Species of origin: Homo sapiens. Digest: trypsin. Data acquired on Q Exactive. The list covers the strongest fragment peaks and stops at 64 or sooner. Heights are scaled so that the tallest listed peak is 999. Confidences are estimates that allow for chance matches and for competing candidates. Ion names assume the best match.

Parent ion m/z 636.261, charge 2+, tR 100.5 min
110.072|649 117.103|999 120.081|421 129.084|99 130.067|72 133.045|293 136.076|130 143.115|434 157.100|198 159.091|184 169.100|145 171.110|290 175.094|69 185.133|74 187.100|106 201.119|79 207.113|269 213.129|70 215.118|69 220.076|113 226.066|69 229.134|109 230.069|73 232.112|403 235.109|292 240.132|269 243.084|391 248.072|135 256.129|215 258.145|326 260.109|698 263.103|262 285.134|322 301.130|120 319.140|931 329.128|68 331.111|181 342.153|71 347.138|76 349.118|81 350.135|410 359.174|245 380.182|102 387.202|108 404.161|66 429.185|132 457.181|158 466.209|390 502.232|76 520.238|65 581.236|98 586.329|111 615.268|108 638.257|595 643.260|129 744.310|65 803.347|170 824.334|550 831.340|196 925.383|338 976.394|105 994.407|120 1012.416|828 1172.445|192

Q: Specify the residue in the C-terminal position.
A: It is tyrosine (Y).

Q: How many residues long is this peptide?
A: 10 amino acid residues.

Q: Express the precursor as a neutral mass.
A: 1270.507 Da, the result of (m/z minus 1.00728) times 2.

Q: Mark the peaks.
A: 319.140 y2; 466.209 y3; 581.236 y4; 638.257 y5; 824.334 y6; 925.383 y7; 1012.416 y8; 1172.445 y9; 260.109 b2; 347.138 b3; 301.130 y2-H2O; 994.407 y8-H2O; 329.128 b3-H2O; 232.112 a2; 220.076 int. C[Carbamidomethyl]S-CO; 235.109 int. DF-CO; 248.072 int. C[Carbamidomethyl]S; 263.103 int. DF; 285.134 int. FH; 349.118 int. C[Carbamidomethyl]ST; 457.181 int. GDFH; 110.072 immonium H; 120.081 immonium F; 136.076 immonium Y; 159.091 immonium W

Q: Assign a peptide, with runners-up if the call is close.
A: VC[Carbamidomethyl]STWGDFHY, very strong

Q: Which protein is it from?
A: Mucin-5B (MUC5B, Q9HC84), residues 76 to 85.

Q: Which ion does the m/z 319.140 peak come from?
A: For m/z 319.140, the assignment is y2: the last 2 residues (HY), charge 1+.

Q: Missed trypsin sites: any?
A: Count: 0.